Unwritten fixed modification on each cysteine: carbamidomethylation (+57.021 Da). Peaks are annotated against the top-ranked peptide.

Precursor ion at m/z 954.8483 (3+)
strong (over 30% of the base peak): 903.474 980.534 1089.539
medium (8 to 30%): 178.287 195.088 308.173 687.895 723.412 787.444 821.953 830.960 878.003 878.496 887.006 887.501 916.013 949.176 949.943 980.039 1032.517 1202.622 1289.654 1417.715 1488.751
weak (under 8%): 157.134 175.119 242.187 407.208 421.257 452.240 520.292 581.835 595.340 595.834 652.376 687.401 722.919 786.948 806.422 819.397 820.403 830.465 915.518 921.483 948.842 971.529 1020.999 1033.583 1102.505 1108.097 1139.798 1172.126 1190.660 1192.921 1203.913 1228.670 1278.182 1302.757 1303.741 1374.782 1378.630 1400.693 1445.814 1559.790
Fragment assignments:
- 175.12: y1
- 407.21: y3
- 520.29: y4
- 806.42: y7
- 903.47: y8
- 452.24: y8²⁺
- 1032.52: y9
- 1089.54: y10
- 1202.62: y11
- 1289.65: y12
- 1417.72: y13
- 1488.75: y14
- 1559.79: y15
- 971.53: y19²⁺
- 1278.18: y25²⁺
- 195.09: b2
- 308.17: b3
- 421.26: b4
- 921.48: b9
- 1190.66: b12
- 595.83: b12²⁺
- 1303.74: b13
- 652.38: b13²⁺
- 1374.78: b14
- 687.90: b14²⁺
- 1445.81: b15
- 723.41: b15²⁺
- 787.44: b16²⁺
- 830.96: b17²⁺
- 887.50: b18²⁺
- 916.01: b19²⁺
- 980.53: b20²⁺
- 1108.10: b23²⁺
- 1172.13: b24²⁺
- 1228.67: b25²⁺
- 1400.69: y13-NH3
- 821.95: b17-H2O²⁺
- 878.50: b18-H2O²⁺
- 948.84: parent-H2O³⁺
- 949.18: parent-NH3³⁺
Peptide call: GHIIN[+0.9840]KGEAIGVIAAQSIGEPGTQLTMR
Probability: 90%
Chemical formula: C123H208N36O40S
Error: +5.6 ppm
Explained intensity: 78%
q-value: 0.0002
Protein: DNA-directed RNA polymerase subunit beta' (rpoC, P0A8T8)
Taxon: Escherichia coli
Order taken from the database: G1-H2, N5-A9, I10-V12, G22-T23, T26-M27

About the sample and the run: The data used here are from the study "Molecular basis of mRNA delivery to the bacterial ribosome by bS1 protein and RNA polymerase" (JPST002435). Taxonomy: Escherichia coli. The sample: fraction: peptide SEC fraction 6. Enzyme: trypsin. Data were collected with HCD fragmentation on Orbitrap Fusion Lumos.